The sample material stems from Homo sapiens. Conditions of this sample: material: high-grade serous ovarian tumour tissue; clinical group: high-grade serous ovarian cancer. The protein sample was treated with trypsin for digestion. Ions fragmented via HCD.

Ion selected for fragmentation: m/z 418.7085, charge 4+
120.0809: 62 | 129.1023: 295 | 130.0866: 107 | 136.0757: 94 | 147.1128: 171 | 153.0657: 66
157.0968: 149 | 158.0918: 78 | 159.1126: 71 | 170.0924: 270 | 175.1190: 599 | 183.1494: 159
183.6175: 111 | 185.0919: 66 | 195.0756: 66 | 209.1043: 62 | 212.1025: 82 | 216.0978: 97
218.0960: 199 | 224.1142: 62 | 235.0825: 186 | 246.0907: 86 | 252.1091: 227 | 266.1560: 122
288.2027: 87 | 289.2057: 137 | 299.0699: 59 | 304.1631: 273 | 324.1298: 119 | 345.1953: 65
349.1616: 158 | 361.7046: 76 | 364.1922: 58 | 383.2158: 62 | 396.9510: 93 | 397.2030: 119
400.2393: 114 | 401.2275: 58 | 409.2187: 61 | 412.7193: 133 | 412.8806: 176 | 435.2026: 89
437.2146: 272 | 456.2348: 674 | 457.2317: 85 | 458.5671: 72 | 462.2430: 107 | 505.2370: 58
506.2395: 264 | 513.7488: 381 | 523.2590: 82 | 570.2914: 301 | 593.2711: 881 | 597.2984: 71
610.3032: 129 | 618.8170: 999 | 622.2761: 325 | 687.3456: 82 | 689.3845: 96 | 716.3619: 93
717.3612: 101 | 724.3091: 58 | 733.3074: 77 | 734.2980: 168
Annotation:
a2: 157.0968
y1-17: 158.0918
y1: 175.1190
b2: 185.0919
PNH internal: 349.1616
y5^2+: 364.1922
y13^4+: 396.9510
y13^4+ isotope: 397.2030
y6^2+: 412.7193
y10^3+: 412.8806
y7^2+: 456.2348
y11^3+: 458.5671
NHPL internal: 462.2430
y8-17^2+: 505.2370
y8^2+: 513.7488
y9^2+: 570.2914
y10-17^2+: 610.3032
y10^2+: 618.8170
y11^2+: 687.3456
Proposed sequence: SPNHPLDSPHVC[Carbamidomethyl]RR (confidence 99%)
Modifications: carbamidomethylation on C12 | Formula: C69H110N26O21S | Mass error: -0.6 ppm | Intensity explained: 41% | Bond coverage: 10 of 13 | Precursor neutral mass: 1670.805 Da | Order not fixed by the main ion series: H10-R13